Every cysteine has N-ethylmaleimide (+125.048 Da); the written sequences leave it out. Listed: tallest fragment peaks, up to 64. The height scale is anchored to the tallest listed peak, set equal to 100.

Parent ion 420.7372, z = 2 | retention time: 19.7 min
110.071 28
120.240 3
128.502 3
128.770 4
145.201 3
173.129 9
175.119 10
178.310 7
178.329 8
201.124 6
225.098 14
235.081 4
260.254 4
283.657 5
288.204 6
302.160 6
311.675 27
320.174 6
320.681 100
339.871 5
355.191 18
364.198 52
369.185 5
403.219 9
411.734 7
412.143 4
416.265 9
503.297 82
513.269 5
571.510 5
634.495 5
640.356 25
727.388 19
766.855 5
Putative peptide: LSHSQIR
Conf.: 0.99
PTMs: none | Chemical formula: C35H61N13O11 | Monoisotopic mass: 839.4613 Da | Matched intensity: 82% | Backbone bonds with an ion: 6 of 6 | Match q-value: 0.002 | Source protein: Putative ribonuclease III (FGENESH: predicted gene_8.154, A0A0K3CHL5) | Organism: Rhodotorula toruloides | Measured neutral mass: 839.460 Da | Residues the ladder does not order: none
Labelled peaks:
110.07 → imm. H
173.13 → a2
175.12 → y1
201.12 → b2
225.10 → int(SH)
288.20 → y2
311.68 → y5-18^2+
320.17 → b3-18
320.68 → y5^2+
355.19 → y6-18^2+
364.20 → y6^2+
411.73 → prec-18^2+
416.27 → y3
503.30 → y4
640.36 → y5
727.39 → y6

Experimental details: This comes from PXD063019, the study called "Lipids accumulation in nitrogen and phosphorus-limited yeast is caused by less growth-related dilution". Species listed for the study: Yarrowia lipolytica and Rhodotorula toruloides. The proteins had been digested by trypsin. The fragmentation method was HCD.